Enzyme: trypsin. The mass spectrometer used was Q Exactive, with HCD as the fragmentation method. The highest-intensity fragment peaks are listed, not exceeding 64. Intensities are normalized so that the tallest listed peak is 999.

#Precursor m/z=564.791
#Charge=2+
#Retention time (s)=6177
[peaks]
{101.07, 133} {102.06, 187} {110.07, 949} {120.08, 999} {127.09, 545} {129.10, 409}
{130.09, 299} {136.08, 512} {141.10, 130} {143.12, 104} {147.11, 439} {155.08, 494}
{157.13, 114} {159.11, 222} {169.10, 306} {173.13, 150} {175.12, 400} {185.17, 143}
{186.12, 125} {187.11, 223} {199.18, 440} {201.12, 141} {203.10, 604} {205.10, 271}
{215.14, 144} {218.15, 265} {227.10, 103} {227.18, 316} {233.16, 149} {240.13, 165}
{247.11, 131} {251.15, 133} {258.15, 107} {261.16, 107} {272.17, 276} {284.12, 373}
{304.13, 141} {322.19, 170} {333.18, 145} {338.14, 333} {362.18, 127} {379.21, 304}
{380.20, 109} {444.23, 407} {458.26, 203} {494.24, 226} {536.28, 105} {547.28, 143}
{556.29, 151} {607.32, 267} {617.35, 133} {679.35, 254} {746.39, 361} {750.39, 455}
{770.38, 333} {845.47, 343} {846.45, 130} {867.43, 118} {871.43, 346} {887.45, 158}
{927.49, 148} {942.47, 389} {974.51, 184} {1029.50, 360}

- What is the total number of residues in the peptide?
  Its length is 10 residues.

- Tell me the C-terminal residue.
  Arginine, symbol R.

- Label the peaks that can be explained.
  175.12,y1 +R
322.19,y2 +F
379.21,y3 +G
494.24,y4 +D
607.32,y5 +L
770.38,y6 +Y
871.43,y7 +T
942.47,y8 +A
1029.50,y9 +S
187.11,b2 +VS
258.15,b3 +A
362.18,y3-NH3
169.10,b2-H2O
240.13,b3-H2O
159.11,a2
120.08,immonium F
136.08,immonium Y

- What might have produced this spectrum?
  VSATYLDGFR
Estimated probability: 0.90

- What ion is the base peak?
  The signal at m/z 120.08 is annotated immonium F: the immonium ion of phenylalanine.

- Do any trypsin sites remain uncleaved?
  No, none.